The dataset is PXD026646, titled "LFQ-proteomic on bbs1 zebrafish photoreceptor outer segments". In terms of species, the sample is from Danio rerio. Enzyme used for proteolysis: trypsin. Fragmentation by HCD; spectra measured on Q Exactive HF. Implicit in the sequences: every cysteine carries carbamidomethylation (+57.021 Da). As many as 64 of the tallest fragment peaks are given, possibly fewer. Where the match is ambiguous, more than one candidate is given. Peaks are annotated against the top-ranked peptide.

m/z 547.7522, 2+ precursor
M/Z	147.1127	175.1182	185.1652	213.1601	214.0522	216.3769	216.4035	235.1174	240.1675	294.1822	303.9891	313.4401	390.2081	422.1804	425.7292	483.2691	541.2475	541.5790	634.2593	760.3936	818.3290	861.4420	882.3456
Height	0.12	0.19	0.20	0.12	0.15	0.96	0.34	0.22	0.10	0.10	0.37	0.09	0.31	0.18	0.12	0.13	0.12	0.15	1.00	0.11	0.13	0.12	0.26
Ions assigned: y1 = 175.1182 | a2 = 185.1652 | b2 = 213.1601 | y3 = 422.1804 | y5 = 634.2593 | y7 = 882.3456
Interpretation: VLTM[+15.9949]PDSCR
Probability: 0.98
Modified residues: oxidation on M4
Monoisotopic mass: 1093.4896 Da
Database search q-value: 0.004
Protein match: 26S proteasome non-ATPase regulatory subunit 1 (psmd1, F1QK93)
Position in protein: 902-910
Measured neutral mass: 1093.490 Da
Residues whose order the peaks leave open: V1-L2, T3-M4, P5-D6, S7-C8